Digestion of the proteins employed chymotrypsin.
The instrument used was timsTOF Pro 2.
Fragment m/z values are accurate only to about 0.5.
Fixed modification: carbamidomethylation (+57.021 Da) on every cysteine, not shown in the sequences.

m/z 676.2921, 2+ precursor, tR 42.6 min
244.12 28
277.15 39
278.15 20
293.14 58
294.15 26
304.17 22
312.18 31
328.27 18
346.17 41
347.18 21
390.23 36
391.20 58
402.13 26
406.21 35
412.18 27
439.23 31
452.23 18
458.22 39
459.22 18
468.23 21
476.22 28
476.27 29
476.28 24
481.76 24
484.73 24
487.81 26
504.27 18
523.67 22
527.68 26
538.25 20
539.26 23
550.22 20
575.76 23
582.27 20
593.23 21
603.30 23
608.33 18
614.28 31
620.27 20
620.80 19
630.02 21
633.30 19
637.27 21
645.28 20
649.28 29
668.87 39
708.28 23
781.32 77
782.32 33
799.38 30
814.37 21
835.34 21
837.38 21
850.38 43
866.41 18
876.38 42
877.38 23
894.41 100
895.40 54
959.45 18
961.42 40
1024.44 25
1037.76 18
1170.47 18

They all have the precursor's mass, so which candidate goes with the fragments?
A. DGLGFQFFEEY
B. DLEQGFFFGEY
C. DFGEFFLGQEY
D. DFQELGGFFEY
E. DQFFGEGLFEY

E, sequence DQFFGEGLFEY.

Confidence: 0.99
Assignments:
b2 244.12
y2-H2O 293.14
b3 391.20
y3 458.22
b4 538.25
b7 781.32
b7 iso1 782.32
y7 814.37
a8 866.41
b8-H2O 876.38
b8 894.41
b8 iso1 895.40
y8 961.42
b9-NH3 1024.44
b10 1170.47